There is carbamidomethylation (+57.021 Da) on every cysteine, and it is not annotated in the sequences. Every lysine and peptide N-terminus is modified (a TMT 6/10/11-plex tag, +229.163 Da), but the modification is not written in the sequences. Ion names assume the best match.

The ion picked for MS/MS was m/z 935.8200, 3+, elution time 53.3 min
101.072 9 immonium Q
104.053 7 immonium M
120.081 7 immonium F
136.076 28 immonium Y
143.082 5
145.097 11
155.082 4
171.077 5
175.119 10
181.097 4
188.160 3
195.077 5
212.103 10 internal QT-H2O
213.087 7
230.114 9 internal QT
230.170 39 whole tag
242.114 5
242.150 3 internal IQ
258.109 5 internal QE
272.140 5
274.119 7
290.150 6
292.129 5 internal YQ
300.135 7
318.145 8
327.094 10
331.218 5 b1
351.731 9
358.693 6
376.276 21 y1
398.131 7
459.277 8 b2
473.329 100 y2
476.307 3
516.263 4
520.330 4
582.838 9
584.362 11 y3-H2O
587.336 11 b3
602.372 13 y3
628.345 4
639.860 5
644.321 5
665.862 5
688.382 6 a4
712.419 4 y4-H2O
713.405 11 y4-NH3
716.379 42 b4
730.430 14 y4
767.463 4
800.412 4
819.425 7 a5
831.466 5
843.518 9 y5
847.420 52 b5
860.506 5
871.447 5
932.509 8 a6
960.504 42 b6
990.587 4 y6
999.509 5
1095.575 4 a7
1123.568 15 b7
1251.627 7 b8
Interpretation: TQQEMLYQTQM[Oxidation]STFIQEPK, very likely, 90%
Precursor mass error: +8.9 ppm | Share of listed intensity explained: 73% | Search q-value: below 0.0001 | Precursor neutral mass: 2804.438 Da | Residues the ladder does not order: T9-T13

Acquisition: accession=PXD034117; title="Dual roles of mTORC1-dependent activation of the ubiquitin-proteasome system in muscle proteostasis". The origin of the sample is Mus musculus. Cleavage enzyme: trypsin. Instrument: Q Exactive HF.